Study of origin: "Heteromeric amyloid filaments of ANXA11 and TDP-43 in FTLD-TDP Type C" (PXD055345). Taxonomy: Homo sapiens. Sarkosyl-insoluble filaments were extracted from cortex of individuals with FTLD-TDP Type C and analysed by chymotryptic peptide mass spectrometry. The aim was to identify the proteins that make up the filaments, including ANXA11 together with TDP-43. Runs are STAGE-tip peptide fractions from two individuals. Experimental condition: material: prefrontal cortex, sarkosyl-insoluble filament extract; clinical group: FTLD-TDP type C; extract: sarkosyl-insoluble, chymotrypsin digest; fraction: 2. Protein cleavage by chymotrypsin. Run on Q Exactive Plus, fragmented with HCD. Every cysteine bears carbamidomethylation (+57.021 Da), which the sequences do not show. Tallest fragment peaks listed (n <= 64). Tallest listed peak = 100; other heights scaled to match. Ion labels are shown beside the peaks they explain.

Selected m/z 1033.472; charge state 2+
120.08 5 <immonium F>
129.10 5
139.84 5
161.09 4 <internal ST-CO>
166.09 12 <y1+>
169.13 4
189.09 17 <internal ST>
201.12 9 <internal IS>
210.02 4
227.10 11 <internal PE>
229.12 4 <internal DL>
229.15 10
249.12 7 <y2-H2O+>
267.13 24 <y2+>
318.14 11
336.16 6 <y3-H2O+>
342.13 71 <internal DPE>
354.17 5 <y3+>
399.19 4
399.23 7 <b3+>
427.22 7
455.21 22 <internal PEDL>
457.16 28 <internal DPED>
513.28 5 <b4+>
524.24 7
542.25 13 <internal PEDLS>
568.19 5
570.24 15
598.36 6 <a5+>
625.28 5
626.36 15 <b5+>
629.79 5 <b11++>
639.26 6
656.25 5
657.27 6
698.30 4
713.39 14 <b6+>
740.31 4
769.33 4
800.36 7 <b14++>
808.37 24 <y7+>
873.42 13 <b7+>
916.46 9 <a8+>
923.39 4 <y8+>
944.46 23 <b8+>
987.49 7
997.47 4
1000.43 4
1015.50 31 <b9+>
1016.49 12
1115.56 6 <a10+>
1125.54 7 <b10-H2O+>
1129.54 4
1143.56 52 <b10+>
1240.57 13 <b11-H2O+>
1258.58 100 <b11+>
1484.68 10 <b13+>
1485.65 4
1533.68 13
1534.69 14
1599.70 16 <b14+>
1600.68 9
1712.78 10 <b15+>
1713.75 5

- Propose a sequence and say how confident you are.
  EIRNISCAAQDPEDLSTF (0.90)

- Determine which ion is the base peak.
  At m/z 1258.58: b11+, corresponding to the first 11 residues (EIRNISCAAQD), charge 1+.

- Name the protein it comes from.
  Ankyrin repeat and sterile alpha motif domain-containing protein 1B (ANKS1B, Q7Z6G8), residues 1129 to 1146.

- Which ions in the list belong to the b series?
  b3, b4, b5, b6, b7, b8, b9, b10, b11, b13, b14 and b15.